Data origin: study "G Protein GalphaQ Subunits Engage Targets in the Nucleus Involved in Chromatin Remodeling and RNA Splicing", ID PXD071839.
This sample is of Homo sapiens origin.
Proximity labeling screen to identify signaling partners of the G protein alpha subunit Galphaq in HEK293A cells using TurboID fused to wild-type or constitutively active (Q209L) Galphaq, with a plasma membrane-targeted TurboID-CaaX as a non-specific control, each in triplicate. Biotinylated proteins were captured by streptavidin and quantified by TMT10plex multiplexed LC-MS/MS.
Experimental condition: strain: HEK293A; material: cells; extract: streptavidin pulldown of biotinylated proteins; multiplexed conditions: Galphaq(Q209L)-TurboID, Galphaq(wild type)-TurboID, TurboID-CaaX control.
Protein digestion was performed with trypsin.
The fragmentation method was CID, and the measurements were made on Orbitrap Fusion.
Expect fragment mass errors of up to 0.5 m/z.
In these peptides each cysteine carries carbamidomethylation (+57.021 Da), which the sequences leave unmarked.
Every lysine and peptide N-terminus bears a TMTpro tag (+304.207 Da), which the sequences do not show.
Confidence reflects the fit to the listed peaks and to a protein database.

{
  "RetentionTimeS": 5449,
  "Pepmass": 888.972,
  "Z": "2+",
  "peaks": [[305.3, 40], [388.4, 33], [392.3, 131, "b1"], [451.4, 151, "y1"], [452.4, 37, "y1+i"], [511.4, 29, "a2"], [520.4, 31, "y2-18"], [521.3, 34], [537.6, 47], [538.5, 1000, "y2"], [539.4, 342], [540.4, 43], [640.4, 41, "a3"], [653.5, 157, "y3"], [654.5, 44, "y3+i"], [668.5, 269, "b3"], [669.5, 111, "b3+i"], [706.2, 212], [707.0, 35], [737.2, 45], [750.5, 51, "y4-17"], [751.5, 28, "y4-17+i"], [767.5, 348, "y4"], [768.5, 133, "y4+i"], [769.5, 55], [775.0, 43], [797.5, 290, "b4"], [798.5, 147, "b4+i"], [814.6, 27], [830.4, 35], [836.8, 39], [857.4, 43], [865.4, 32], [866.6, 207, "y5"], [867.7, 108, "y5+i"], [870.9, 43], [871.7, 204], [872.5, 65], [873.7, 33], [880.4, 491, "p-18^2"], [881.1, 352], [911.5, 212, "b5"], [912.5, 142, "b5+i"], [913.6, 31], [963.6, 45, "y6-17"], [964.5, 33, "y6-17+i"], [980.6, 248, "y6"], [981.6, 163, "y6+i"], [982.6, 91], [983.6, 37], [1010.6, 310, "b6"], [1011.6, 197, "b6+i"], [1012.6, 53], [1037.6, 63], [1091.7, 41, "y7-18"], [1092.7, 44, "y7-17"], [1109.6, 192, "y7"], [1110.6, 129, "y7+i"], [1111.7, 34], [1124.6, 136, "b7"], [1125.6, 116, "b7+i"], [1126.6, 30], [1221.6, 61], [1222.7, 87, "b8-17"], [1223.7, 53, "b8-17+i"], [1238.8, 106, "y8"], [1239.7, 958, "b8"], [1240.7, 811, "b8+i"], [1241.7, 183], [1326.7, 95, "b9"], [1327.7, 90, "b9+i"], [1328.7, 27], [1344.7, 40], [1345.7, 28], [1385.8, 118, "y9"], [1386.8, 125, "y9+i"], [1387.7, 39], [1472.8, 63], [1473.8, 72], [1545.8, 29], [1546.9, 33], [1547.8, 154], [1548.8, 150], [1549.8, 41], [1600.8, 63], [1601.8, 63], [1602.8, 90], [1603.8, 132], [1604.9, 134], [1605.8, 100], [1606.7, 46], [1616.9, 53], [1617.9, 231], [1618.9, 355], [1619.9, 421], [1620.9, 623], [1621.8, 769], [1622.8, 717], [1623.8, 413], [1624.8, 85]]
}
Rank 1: SFEENVNDSK
Certainty: 0.99
Competing matches: none in contention
Bond coverage: 9 of 9; From protein: Zinc finger FYVE domain-containing protein 16 (ZFYVE16, Q7Z3T8); Location: 549-558; Taxon: Homo sapiens; Precursor neutral mass: 1775.929 Da; Order taken from the database: none